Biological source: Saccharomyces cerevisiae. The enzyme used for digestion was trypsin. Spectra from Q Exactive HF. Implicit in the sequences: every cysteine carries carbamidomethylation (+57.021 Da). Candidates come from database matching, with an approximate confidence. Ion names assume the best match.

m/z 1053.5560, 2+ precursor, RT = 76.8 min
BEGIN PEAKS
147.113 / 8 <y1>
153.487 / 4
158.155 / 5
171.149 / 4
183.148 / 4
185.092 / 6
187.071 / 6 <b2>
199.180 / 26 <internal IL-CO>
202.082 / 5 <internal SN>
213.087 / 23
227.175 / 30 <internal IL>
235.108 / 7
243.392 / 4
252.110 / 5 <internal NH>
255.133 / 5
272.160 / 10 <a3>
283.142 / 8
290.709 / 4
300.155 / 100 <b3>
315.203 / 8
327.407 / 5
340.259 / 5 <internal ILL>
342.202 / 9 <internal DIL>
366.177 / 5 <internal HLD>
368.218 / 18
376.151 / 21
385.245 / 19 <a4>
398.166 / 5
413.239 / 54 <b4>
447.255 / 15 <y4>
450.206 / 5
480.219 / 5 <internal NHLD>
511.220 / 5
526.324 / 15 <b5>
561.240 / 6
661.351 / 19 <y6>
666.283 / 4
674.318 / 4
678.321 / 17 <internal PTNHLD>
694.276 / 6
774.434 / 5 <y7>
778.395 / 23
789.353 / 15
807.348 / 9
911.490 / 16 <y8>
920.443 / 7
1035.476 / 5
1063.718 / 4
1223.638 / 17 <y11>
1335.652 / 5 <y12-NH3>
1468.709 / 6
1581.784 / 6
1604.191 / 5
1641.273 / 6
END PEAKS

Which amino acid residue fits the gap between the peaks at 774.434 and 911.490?
The spacing of 137.056 matches histidine (H), whose residue mass is 137.059.

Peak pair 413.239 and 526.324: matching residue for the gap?
The spacing of 113.085 matches leucine or isoleucine (L/I), whose residue mass is 113.084.

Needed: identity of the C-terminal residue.
K, that is, lysine.

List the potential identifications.
ADILLLDEPTNHLDVSNVK (99%)

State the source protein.
[NU+] prion formation protein 1 (NEW1, Q08972), residues 706 to 724.